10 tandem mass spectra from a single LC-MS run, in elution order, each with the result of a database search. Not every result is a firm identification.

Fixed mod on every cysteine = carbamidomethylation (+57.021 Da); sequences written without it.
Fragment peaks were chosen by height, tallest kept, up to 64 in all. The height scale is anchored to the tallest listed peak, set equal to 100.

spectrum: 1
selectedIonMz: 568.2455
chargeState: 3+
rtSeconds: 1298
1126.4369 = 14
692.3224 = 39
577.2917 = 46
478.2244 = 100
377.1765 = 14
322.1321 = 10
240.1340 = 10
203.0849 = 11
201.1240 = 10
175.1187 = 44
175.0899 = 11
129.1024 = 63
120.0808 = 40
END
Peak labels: 175.12 is y1, 377.18 is y3, 478.22 is y4, 577.29 is y5, 692.32 is y6, 1126.44 is b9, 201.12 is int. VT, 120.08 is immonium F
Call: FKEEEM(+15.99)NSDVTSDR [0.90]

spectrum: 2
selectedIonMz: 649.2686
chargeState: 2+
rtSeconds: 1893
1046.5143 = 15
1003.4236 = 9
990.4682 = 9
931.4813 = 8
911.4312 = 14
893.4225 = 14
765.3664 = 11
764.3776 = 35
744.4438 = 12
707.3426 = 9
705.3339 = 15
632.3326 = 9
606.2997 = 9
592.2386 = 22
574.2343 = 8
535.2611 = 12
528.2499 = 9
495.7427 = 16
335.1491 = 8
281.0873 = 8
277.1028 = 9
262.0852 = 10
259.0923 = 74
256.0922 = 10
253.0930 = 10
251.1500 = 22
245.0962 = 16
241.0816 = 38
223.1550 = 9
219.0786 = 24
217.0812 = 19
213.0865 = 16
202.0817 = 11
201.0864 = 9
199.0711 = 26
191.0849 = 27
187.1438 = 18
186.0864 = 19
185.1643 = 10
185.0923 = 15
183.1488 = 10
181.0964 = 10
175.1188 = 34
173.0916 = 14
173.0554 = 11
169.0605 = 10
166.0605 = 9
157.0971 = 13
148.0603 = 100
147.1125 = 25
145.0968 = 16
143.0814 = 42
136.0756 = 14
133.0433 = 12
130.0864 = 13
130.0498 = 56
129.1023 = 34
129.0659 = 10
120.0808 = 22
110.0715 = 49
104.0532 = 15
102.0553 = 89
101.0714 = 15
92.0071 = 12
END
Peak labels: none
Call: unidentified

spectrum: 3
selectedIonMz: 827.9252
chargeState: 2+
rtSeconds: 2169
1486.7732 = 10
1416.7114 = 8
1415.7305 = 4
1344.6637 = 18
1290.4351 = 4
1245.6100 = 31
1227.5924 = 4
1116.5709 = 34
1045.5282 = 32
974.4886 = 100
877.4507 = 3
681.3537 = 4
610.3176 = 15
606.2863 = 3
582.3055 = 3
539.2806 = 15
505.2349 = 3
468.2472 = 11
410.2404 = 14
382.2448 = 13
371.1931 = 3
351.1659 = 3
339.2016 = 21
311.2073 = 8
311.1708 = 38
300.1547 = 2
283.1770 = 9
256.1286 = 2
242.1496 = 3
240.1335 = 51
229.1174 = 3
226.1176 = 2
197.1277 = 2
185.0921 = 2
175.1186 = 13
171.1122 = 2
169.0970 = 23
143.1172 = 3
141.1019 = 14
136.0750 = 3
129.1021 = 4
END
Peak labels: none
Call: unknown

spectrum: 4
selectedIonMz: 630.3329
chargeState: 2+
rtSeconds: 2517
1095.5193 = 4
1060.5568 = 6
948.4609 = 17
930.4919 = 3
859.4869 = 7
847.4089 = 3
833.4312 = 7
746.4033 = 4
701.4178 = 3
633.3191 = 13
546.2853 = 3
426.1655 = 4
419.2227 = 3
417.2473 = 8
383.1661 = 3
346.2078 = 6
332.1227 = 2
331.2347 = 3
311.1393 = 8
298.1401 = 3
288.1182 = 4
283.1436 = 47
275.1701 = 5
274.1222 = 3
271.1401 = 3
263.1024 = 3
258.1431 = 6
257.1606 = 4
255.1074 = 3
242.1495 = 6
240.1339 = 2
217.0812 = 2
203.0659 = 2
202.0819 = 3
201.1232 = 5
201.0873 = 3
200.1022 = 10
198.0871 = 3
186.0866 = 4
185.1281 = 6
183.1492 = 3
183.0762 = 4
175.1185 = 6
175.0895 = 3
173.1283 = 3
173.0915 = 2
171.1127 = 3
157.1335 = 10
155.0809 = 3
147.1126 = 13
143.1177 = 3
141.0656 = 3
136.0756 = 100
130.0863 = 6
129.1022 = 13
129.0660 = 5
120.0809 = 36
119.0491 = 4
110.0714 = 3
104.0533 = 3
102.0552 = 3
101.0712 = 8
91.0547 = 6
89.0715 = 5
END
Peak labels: none
Call: no peptide assigned

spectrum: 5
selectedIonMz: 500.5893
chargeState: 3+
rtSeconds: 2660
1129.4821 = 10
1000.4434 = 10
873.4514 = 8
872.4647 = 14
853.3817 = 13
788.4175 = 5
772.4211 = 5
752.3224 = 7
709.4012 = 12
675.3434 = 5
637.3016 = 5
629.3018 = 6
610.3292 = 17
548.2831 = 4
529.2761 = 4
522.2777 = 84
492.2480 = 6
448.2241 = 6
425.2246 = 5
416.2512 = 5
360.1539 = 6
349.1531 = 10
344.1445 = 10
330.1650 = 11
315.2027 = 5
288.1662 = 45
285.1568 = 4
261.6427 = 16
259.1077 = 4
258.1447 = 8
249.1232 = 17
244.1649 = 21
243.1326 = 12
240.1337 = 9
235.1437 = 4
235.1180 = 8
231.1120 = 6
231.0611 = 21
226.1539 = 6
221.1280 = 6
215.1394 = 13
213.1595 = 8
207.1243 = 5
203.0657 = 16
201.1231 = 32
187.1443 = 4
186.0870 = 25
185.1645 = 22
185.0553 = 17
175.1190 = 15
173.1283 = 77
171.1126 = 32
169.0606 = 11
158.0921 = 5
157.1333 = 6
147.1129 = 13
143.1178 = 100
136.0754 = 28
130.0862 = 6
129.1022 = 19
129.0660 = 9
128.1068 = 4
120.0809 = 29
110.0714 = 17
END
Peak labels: none
Call: unidentified

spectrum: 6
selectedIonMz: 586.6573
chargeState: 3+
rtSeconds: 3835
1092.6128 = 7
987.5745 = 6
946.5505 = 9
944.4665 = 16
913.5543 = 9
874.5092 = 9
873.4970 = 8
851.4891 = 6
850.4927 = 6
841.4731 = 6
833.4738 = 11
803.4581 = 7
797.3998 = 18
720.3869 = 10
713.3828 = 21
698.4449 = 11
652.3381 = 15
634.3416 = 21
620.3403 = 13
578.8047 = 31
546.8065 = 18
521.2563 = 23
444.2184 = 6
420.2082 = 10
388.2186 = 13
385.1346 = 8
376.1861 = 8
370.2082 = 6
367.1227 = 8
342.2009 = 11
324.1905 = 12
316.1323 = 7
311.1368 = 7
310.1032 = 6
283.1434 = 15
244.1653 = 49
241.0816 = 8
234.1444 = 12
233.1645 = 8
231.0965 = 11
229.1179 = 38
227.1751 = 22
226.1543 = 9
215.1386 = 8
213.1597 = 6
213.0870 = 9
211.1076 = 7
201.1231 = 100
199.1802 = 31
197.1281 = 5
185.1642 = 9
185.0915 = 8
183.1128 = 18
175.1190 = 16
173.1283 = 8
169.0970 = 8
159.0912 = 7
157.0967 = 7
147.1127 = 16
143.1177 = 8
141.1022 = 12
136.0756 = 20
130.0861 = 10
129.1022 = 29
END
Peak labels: none
Call: no peptide assigned

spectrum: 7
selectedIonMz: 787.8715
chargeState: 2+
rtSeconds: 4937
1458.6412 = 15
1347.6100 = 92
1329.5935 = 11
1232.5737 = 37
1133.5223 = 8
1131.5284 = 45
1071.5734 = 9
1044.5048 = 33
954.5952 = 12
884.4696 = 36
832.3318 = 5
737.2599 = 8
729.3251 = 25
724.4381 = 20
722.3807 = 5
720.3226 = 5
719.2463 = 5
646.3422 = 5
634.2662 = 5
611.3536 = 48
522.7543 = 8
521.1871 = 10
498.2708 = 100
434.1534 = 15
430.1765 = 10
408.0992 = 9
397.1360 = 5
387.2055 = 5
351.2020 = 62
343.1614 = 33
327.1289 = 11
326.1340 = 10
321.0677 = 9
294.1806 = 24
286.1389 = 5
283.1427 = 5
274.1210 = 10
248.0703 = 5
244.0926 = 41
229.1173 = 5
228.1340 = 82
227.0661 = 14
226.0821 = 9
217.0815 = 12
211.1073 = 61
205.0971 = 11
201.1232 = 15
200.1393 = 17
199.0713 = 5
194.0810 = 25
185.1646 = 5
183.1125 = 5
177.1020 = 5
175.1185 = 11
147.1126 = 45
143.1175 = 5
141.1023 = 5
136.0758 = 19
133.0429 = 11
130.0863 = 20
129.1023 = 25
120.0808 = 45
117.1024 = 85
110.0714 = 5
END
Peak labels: none
Call: unidentified

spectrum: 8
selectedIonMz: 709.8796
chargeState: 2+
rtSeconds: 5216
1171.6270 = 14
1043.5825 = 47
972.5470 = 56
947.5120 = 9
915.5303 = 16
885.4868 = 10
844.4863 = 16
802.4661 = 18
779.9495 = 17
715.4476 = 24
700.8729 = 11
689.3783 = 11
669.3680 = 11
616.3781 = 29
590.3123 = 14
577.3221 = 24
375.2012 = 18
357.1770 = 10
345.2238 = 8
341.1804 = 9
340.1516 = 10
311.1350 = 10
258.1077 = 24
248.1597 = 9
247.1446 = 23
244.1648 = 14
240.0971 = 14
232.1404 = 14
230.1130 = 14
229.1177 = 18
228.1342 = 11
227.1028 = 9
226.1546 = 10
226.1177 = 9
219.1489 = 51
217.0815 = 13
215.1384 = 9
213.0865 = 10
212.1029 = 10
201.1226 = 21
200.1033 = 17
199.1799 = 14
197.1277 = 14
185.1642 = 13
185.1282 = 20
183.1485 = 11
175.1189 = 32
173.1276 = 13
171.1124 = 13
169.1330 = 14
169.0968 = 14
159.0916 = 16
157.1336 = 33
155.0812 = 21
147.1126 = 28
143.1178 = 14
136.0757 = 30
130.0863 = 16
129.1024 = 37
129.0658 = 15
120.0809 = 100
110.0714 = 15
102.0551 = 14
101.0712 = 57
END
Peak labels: 147.11 is y1, 244.16 is y2, 947.51 is y8, 185.13 is b2, 129.10 is y1-H2O, 130.09 is y1-NH3, 226.15 is y2-H2O, 341.18 is y3-NH3, 157.13 is a2, 700.87 is p-H2O²⁺, 102.06 is immonium E, 120.08 is immonium F
Call: AITDAFELLSNPK [0.60]
Probable second peptide in the scan: FTQAGAEVSALLGR [z=2] - 175.12 is y1, 232.14 is y2, 345.22 is y3, 616.38 is y6, 715.45 is y7, 844.49 is y8, 915.53 is y9, 972.55 is y10, 1043.58 is y11

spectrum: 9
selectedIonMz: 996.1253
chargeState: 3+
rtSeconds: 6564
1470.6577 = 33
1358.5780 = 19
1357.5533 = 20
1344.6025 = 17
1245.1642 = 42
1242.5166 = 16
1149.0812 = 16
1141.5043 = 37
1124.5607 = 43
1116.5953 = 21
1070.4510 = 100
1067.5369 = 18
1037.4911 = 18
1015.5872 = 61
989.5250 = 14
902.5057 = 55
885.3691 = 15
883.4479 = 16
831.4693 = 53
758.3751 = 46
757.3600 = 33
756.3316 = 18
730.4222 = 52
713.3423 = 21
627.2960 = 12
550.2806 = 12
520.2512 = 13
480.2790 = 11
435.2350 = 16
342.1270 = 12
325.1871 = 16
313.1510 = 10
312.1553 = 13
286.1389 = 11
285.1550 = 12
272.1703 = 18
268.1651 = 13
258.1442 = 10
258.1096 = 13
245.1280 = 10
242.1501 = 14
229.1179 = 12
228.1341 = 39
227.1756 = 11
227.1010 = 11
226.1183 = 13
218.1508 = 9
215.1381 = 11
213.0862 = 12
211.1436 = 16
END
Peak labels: 627.30 is y5, 756.33 is y6, 885.37 is y7, 1070.45 is y9, 1141.50 is y10, 1357.55 is y12, 1470.66 is y13, 228.13 is b2, 312.16 is b3-NH3
Call: QVTIDDETCLLDILDTAGQEEYSAMR [0.90]

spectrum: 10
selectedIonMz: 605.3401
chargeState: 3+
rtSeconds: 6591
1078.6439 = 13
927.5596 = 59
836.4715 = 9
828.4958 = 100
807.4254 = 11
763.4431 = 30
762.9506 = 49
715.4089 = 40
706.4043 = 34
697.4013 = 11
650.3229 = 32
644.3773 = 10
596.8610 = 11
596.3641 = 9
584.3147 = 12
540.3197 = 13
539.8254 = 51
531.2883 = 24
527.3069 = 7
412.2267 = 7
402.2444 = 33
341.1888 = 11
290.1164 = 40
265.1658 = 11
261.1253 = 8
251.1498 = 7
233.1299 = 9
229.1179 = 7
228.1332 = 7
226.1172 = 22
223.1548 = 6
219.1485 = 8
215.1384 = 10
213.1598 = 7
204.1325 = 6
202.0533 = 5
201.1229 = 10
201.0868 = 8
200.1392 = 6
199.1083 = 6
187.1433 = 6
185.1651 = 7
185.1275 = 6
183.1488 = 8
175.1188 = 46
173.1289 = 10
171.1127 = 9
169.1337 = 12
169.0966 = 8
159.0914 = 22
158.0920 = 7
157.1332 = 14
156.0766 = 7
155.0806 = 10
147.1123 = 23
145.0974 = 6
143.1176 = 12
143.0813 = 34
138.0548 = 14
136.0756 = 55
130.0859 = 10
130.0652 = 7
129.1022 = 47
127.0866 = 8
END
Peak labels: none
Call: no peptide assigned

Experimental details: The sample under study is from Phaeocystis antarctica. Protease for the digest: trypsin. Spectrometer: Q Exactive.